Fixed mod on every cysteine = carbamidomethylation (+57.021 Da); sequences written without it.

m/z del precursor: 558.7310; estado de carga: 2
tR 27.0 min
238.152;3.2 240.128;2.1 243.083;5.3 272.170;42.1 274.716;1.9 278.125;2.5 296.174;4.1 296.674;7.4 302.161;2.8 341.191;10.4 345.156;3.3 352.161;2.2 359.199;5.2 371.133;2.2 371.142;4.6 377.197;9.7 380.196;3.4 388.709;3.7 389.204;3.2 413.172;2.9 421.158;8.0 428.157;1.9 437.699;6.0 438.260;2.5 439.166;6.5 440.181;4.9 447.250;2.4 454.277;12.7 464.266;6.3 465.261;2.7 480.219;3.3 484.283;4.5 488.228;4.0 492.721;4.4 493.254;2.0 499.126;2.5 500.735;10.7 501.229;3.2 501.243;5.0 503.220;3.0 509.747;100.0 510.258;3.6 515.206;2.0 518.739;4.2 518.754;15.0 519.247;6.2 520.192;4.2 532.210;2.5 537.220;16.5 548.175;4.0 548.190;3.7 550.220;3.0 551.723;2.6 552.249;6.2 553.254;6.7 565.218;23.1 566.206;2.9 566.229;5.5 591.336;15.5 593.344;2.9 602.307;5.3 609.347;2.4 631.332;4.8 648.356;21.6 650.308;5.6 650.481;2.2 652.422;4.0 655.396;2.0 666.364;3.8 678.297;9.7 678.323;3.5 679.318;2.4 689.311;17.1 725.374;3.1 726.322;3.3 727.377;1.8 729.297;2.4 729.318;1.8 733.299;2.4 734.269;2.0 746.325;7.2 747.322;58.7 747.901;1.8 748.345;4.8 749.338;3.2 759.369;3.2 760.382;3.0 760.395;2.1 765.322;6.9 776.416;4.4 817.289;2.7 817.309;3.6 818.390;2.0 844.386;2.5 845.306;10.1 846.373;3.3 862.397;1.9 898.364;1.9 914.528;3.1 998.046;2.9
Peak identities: 243.083: b2 | 272.170: y2 | 296.174: y5-H3PO4++ | 341.191: y3-H3PO4 | 345.156: y5++ | 371.142: b3 | 388.709: y7-H3PO4++ | 421.158: y3-H2O | 428.157: b4 | 437.699: y7++ | 439.166: y3 | 454.277: y4-H3PO4 | 503.220: y8++ | 509.747: precursor-H3PO4++ | 537.220: a5 | 548.190: b5-NH3 | 550.220: precursor-NH3++ | 552.249: y4 | 565.218: b5 | 591.336: y5-H3PO4 | 648.356: y6-H3PO4 | 650.308: a6 | 678.297: b6 | 689.311: y5 | 729.318: y6-NH3 | 746.325: y6 | 747.322: b7-H3PO4 | 776.416: y7-H3PO4 | 844.386: b8-H3PO4 | 845.306: b7
Leading candidate: [Gln->pyro-Glu]-QMQGHLS[Phospho]PR
Estimated confidence: 0.99
Competing matches: n/a
Molecular formula: C43H70N15O16PS
Error: -9.7 ppm
Bond coverage: 7 of 8
Organism: Homo sapiens
Measured neutral mass: 1115.447 Da
Order not shown by the fragments: P8-R9

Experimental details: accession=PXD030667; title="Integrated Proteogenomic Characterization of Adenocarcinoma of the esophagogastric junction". Origin (species): Homo sapiens. Proteolysis: trypsin. The mass spectrometer used for acquisition was autoflex.